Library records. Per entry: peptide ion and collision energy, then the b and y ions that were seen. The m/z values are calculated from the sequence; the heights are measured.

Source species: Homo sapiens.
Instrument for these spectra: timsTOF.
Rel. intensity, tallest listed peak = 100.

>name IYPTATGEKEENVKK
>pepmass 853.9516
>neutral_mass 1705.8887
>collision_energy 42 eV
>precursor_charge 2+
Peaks
275.208,100(y2) 277.155,81(b2) 617.362,19(y5) 647.340,21(b6) 874.499,42(y7) 1060.563,52(y9) 1090.542,71(b10) 1161.611,21(y10) 1232.648,74(y11) 1430.749,21(y13)
1432.695,17(b13)

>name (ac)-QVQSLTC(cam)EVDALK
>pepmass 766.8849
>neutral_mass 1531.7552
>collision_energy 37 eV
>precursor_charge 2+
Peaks
260.197,40(y2) 270.145,66(b2) 331.234,46(y3) 398.203,59(b3) 446.261,67(y4) 485.235,100(b4) 545.329,53(y5) 674.372,73(y6) 699.367,18(b6) 834.403,78(y7)
935.450,50(y8) 988.440,48(b8) 1048.534,39(y9) 1087.509,38(b9) 1135.566,32(y10) 1202.536,50(b10) 1263.625,46(y11) 1362.693,68(y12)

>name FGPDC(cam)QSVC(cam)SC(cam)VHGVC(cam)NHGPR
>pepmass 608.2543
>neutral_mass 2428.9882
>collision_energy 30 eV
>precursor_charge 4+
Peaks
233.630,26(y4^2) 272.172,11(y2) 329.193,15(y3) 417.177,26(b4) 448.711,24(y8^2) 466.252,35(y4) 517.241,85(y9^2) 566.775,23(y10^2) 577.208,26(b5) 580.295,16(y5)
646.790,30(y11^2) 690.306,60(y12^2) 705.266,19(b6) 740.326,33(y6) 770.322,100(y13^2) 792.298,28(b7) 796.308,22(b14^2) 819.856,30(y14^2) 839.394,16(y7) 863.372,29(y15^2)
891.367,9(b8) 896.416,30(y8) 925.857,19(b16^2) 927.401,19(y16^2) 1007.417,23(y17^2) 1033.474,17(y9) 1051.408,18(b18^2) 1064.930,26(y18^2) 1132.543,17(y10) 1379.606,9(y12)
1539.636,17(y13)

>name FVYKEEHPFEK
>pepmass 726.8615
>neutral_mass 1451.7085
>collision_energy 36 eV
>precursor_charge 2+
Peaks
247.144,92(b2) 276.155,75(y2) 520.277,100(y4) 657.336,39(y5) 667.345,37(b5) 786.378,83(y6) 796.388,77(b6) 915.421,39(y7) 933.446,37(b7) 1043.516,29(y8)
1177.568,37(b9) 1206.579,57(y9) 1306.610,37(b10)